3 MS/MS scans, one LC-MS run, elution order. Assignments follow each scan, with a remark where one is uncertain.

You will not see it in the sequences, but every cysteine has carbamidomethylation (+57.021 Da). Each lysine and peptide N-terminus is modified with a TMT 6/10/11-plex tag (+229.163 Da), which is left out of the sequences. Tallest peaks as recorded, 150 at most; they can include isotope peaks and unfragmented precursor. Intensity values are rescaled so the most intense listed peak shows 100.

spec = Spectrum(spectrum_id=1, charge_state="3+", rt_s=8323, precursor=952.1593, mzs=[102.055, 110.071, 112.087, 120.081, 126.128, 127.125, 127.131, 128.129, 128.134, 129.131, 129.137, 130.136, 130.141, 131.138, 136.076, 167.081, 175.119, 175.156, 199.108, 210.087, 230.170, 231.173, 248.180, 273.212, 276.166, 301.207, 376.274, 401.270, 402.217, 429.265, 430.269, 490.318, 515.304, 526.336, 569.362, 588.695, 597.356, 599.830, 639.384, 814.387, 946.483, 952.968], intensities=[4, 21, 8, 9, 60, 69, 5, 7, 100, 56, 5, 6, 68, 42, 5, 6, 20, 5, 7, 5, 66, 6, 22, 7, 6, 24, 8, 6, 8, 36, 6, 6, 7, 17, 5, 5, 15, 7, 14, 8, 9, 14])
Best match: AQPAPKPEPSFSEY(ph)ASVQVQR
Match confidence: 60%
Other contenders: AQPAPKPEPSFSEYAS(ph)VQVQR, 15%; AQPAPKPEPSFS(ph)EYASVQVQR, 10%; AQPAPKPEPS(ph)FSEYASVQVQR, 5%
The peaks do not settle the modification site.
Marked peaks for the leading candidate:
m/z 102.055: Imm-E
m/z 112.087: Imm-R-17
m/z 120.081: Imm-F
m/z 126.128: tag reporter
m/z 127.125: tag reporter
m/z 127.131: tag reporter
m/z 128.129: tag reporter
m/z 128.134: tag reporter
m/z 129.131: tag reporter
m/z 129.137: tag reporter
m/z 130.136: tag reporter
m/z 130.141: tag reporter
m/z 131.138: tag reporter
m/z 136.076: Imm-Y
m/z 175.119: y1
m/z 230.170: tag ion
m/z 231.173: tag ion M+1
m/z 273.212: a1
m/z 301.207: b1
m/z 401.270: a2
m/z 429.265: b2
m/z 430.269: b2 M+1
m/z 526.336: b6^2
m/z 569.362: a4
m/z 597.356: b4
m/z 639.384: b8^2
m/z 946.483: precursor-17^3

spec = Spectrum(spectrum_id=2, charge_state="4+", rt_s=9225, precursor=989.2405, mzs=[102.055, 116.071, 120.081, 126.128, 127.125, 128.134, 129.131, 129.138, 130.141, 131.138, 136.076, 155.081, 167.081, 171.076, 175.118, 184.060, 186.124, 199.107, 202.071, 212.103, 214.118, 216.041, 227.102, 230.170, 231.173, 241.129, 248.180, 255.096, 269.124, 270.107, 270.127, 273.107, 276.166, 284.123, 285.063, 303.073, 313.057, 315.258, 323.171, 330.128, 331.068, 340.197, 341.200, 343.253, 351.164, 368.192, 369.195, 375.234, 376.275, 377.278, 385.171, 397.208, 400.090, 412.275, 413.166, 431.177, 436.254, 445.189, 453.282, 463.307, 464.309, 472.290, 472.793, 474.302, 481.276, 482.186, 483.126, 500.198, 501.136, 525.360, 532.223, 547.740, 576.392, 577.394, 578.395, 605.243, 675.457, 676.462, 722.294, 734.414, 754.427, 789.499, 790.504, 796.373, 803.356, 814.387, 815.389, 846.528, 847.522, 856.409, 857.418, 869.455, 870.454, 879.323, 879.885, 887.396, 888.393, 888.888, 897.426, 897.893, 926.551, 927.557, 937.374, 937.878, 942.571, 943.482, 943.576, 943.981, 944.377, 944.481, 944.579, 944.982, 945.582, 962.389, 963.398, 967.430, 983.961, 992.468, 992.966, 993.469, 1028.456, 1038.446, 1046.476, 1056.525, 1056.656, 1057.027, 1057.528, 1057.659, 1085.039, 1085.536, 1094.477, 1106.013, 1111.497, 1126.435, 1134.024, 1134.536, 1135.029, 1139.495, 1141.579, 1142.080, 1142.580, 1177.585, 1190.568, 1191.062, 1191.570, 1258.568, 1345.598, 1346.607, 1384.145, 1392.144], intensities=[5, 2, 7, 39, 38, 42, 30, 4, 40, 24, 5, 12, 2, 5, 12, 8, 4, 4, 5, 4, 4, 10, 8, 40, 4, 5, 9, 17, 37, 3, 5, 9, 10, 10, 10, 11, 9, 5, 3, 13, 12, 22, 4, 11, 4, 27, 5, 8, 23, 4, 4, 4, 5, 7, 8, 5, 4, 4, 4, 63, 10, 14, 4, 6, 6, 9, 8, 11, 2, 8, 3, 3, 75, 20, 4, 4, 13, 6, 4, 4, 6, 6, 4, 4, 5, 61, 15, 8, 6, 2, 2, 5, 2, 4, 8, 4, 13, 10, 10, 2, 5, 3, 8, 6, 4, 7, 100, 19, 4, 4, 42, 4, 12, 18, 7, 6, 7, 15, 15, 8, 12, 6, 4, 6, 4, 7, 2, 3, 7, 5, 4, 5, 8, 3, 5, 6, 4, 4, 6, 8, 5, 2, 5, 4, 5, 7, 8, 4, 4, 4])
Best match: IS(ph)LNDDEEEKGTNPEGLSY(ph)STLPGNVISK
Match confidence: 70%
Other contenders: IS(ph)LNDDEEEKGTNPEGLSYS(ph)TLPGNVISK, 15%; IS(ph)LNDDEEEKGTNPEGLS(ph)YSTLPGNVISK, 10%; IS(ph)LNDDEEEKGTNPEGLSYST(ph)LPGNVISK, 5%
The peaks do not settle the modification site.
Marked peaks for the leading candidate:
m/z 102.055: Imm-E
m/z 126.128: tag reporter
m/z 127.125: tag reporter
m/z 128.134: tag reporter
m/z 129.131: tag reporter
m/z 129.138: tag reporter
m/z 130.141: tag reporter
m/z 131.138: tag reporter
m/z 136.076: Imm-Y
m/z 216.041: Imm-Y(ph)
m/z 230.170: tag ion
m/z 231.173: tag ion M+1
m/z 269.124: internal PGN
m/z 270.127: internal PGN M+1
m/z 284.123: internal PEG
m/z 315.258: a1
m/z 343.253: b1
m/z 368.192: internal PGNV
m/z 369.195: internal PGNV M+1
m/z 376.275: y1
m/z 377.278: y1 M+1
m/z 397.208: internal PEGL
m/z 412.275: b2-98
m/z 463.307: y2
m/z 464.309: y2 M+1
m/z 472.290: y7^2
m/z 472.793: y7^2 M+1
m/z 481.276: internal PGNVI
m/z 525.360: b3-98
m/z 576.392: y3
m/z 577.394: y3 M+1
m/z 578.395: y3 M+2
m/z 675.457: y4
m/z 676.462: y4 M+1
m/z 754.427: b5-98
m/z 789.499: y5
m/z 790.504: y5 M+1
m/z 846.528: y6
m/z 856.409: b10^2
m/z 869.455: b6-98
m/z 870.454: b6-98 M+1
m/z 926.551: y7-17
m/z 927.557: y7-17 M+1
m/z 943.482: b13-98^2
m/z 943.576: y7
m/z 967.430: b6
m/z 983.961: b13-17^2
m/z 992.468: b13^2
m/z 992.966: b13^2 M+1
m/z 993.469: b13^2 M+2
m/z 1056.525: b15-98^2
m/z 1056.656: y8
m/z 1057.027: b15-98^2 M+1
m/z 1057.528: b15-98^2 M+2
m/z 1057.659: y8 M+1
m/z 1085.039: b16-98^2
m/z 1085.536: b16-98^2 M+1
m/z 1134.024: b16^2
m/z 1141.579: b17-98^2
m/z 1142.080: b17-98^2 M+1
m/z 1142.580: b17-98^2 M+2
m/z 1190.568: b17^2
m/z 1191.062: b17^2 M+1
m/z 1191.570: b17^2 M+2

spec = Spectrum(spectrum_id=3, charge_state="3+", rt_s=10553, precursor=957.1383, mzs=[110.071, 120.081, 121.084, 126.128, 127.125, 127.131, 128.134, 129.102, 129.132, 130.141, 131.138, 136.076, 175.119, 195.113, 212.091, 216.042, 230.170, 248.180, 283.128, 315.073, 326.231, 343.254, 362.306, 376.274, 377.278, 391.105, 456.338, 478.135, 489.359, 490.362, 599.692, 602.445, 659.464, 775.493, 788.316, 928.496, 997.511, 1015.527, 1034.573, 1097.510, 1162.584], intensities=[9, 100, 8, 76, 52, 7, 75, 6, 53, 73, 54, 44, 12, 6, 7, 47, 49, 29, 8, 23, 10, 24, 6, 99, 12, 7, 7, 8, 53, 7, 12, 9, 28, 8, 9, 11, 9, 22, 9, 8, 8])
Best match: IINDDQSFYADVY(ph)LEDGLIK
Match confidence: 55%
Other contenders: IINDDQSFY(ph)ADVYLEDGLIK, 30%
The peaks do not settle the modification site.
Marked peaks for the leading candidate:
m/z 120.081: Imm-F
m/z 121.084: Imm-F M+1
m/z 126.128: tag reporter
m/z 127.125: tag reporter
m/z 127.131: tag reporter
m/z 128.134: tag reporter
m/z 129.132: tag reporter
m/z 130.141: tag reporter
m/z 131.138: tag reporter
m/z 136.076: Imm-Y
m/z 216.042: Imm-Y(ph)
m/z 230.170: tag ion
m/z 343.254: b1
m/z 376.274: y1
m/z 377.278: y1 M+1
m/z 456.338: b2
m/z 489.359: y2
m/z 490.362: y2 M+1
m/z 602.445: y3
m/z 659.464: y4
m/z 928.496: b6
m/z 997.511: b7-18
m/z 1015.527: b7
m/z 1162.584: b8

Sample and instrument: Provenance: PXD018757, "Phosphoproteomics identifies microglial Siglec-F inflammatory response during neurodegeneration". Material from Mus musculus was analysed. Phosphoproteomics of mouse models of neurodegeneration (CK-p25, 5XFAD, Tau P301S) in hippocampus and cortex, compared with wild-type or control mice. TMT-multiplexed peptides were enriched for phosphotyrosine, MAPK/CDK substrate motifs or global phosphopeptides. Recorded for this sample: method: TMT labelled, phosphopeptide enrichment, LC-MS/MS; extract: phosphotyrosine enrichment. The sample was digested using trypsin. The fragmentation method was HCD.